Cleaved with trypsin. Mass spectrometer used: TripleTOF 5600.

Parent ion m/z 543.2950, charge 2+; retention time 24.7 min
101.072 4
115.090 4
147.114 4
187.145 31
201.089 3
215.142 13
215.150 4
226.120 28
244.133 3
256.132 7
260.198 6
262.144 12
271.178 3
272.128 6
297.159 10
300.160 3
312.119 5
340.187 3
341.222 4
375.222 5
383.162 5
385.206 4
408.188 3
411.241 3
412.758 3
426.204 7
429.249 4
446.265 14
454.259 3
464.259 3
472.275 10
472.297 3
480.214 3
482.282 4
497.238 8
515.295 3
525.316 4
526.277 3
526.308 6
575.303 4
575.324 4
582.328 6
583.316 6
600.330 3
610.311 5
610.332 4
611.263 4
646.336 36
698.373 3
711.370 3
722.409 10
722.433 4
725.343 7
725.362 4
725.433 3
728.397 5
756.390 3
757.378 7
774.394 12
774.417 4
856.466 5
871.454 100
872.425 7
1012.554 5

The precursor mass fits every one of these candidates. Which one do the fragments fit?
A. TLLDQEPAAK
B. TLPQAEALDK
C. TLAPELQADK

Chosen: B (TLPQAEALDK).

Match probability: 0.99
What each peak is: imm(Q) 101.072, y1 147.114, a2 187.145, internal AE 201.089, b2 215.142, internal PQ 226.120, y2-H2O 244.133, y2 262.144, internal PQA 297.159, y3 375.222, internal AEAL 385.206, y4 446.265, internal PQAEA 497.238, y5 575.303, y6 646.336, b7 711.370, y7-H2O 756.390, y7-NH3 757.378, y7 774.394, y8 871.454